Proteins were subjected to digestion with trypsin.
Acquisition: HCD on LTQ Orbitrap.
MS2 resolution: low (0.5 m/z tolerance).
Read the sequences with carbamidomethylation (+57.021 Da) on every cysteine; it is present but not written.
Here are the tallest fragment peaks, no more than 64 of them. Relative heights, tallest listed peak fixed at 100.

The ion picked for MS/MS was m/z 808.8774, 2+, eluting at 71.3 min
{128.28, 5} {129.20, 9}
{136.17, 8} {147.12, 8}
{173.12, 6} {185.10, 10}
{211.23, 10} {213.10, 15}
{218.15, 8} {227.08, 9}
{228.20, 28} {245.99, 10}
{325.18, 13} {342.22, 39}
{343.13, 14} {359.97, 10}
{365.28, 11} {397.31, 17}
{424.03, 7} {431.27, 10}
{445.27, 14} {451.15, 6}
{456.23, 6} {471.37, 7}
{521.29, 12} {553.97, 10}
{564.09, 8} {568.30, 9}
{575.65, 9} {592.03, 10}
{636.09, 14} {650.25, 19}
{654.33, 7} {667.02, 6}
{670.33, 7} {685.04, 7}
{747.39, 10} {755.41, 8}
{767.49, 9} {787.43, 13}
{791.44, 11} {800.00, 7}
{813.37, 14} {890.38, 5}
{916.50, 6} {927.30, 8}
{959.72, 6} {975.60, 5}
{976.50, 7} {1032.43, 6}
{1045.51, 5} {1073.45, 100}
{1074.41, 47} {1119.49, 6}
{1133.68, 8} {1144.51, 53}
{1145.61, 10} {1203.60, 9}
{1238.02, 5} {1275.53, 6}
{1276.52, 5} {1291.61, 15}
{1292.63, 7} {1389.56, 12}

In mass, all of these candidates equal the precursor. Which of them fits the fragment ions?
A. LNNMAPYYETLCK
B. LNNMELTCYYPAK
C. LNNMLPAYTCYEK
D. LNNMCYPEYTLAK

The answer is LNNMAPYYETLCK, option A. The counts of b and y ions that match are 11 for A, 8 for B, 6 for C and 7 for D.

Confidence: very high, 99%
Fragment assignments: y1 at 147.12, y4 at 521.29, y5 at 650.25, y6 at 813.37, y7 at 976.50, y8 at 1073.45, y9 at 1144.51, y10 at 1275.53, y11 at 1389.56, b2 at 228.20, b3 at 342.22, b2-NH3 at 211.23, b3-NH3 at 325.18, b4-NH3 at 456.23, b7-NH3 at 787.43, a4 at 445.27, precursor-H2O(2+) at 800.00, immonium Y at 136.17, y8 iso1 at 1074.41, y9 iso1 at 1145.61, y10 iso1 at 1276.52